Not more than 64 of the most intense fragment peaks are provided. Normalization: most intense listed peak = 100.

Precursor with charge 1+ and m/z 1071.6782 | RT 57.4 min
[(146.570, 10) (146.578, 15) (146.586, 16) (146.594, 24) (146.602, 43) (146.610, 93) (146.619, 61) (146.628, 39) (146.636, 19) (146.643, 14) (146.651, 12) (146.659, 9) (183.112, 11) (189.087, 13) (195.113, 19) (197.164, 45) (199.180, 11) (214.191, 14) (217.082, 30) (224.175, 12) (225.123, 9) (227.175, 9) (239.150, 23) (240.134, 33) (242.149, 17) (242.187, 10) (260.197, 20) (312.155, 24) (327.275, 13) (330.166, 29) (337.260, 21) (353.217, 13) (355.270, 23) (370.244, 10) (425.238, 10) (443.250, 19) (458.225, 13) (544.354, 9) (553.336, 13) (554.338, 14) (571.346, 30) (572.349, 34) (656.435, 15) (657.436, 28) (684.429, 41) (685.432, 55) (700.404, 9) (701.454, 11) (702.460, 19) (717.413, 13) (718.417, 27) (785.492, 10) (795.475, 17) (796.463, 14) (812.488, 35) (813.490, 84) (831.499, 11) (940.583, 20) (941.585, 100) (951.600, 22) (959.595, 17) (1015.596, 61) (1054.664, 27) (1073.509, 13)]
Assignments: 260.197 = y2 | 330.166 = b3 | 443.250 = b4 | 571.346 = b5 | 684.429 = b6 | 812.488 = b7 | 940.583 = b8 | 242.187 = y2-H2O | 370.244 = y3-H2O | 425.238 = b4-H2O | 553.336 = b5-H2O | 656.435 = a6 | 355.270 = internal LKI
Proposed sequence: LSELKIQKI
Estimated confidence: likely
Other contenders: KLISELQKL - long shot

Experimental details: The analysed material came from Homo sapiens. Sample details: run type: fraction series; strain: SK-N-MC expressing HLA-A*02:01; material: cells; health: Ewing sarcoma; treatment: interferon gamma; dose: 100 IU/mL; time: 24 h; extract: HLA class I peptides (bb7.2 immunoprecipitation); fraction: 3. No enzymatic digestion preceded the measurement of these peptides. The instrument in this experiment was Orbitrap Fusion; ions were fragmented by HCD.